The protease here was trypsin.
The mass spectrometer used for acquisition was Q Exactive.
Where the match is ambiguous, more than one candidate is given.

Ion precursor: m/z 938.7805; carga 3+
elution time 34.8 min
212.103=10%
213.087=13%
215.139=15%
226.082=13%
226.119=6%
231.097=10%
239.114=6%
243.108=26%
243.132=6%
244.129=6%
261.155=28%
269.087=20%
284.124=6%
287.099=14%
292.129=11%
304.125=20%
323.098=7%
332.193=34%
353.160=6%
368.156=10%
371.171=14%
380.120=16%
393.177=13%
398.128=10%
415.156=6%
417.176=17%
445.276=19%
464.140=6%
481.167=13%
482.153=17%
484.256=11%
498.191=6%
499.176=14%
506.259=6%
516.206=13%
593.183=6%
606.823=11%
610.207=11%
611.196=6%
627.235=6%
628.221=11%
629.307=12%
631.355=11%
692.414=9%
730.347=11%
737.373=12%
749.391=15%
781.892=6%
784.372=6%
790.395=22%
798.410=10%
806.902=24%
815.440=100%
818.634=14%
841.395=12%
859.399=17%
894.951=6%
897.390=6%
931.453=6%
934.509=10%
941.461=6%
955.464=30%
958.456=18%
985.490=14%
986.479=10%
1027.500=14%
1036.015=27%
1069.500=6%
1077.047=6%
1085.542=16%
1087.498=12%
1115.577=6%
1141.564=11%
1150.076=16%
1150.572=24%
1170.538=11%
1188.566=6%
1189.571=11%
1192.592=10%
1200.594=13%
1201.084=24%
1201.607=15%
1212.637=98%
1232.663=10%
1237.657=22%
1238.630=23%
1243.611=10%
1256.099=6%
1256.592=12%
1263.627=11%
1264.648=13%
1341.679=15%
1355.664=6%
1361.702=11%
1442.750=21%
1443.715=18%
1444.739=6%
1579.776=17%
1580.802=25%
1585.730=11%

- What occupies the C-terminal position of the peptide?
  That is lysine (K).

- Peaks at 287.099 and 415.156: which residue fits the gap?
  Observed difference: 128.057. Matching residue: glutamine (Q). Residue mass: 128.059.

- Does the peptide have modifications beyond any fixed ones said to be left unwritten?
  The answer is no.

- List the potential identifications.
  GDNQTEVTYQVHTEPGGSVPSWLANK 0.99

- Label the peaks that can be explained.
  212.103 (int. PGG), 213.087 (int. TE-H2O), 231.097 (int. TE), 239.114 (int. HT), 243.108 (int. NQ), 244.129 (y2-NH3), 261.155 (y2), 269.087 (b3-H2O), 284.124 (int. EPG), 287.099 (b3), 292.129 (int. YQ), 332.193 (y3), 353.160 (int. PSW-H2O), 368.156 (int. HTE), 371.171 (int. PSW), 393.177 (int. TYQ), 398.128 (b4-NH3), 415.156 (b4), 445.276 (y4), 484.256 (int. PSWL), 498.191 (b5-H2O), 499.176 (b5-NH3), 516.206 (b5), 606.823 (y12(2+)), 627.235 (b6-H2O), 628.221 (b6-NH3), 631.355 (y5), 781.892 (y15-NH3(2+)), 790.395 (y15(2+)), 798.410 (y7-NH3), 815.440 (y7), 894.951 (y17-H2O(2+)), 985.490 (y18(2+)), 1027.500 (y19-NH3(2+)), 1036.015 (y19(2+)), 1077.047 (y20-NH3(2+)), 1085.542 (y20(2+)), 1115.577 (y11), 1141.564 (y21-NH3(2+)), 1150.076 (y21(2+)), 1150.572 (y21(2+) 13C), 1200.594 (y22(2+)), 1212.637 (y12), 1256.099 (y23-NH3(2+)), 1256.592 (y23-NH3(2+) 13C), 1341.679 (y13), 1579.776 (y15)

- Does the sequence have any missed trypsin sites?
  None.

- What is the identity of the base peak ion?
  m/z 815.440 represents y7, namely the last 7 residues (PSWLANK), charge 1+.

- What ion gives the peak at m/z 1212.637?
  The signal at m/z 1212.637 is annotated y12: the last 12 residues (PGGSVPSWLANK), charge 1+.

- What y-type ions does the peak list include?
  y2, y3, y4, y5, y7, y11, y12, y13, y15, y18, y19, y20, y21 and y22.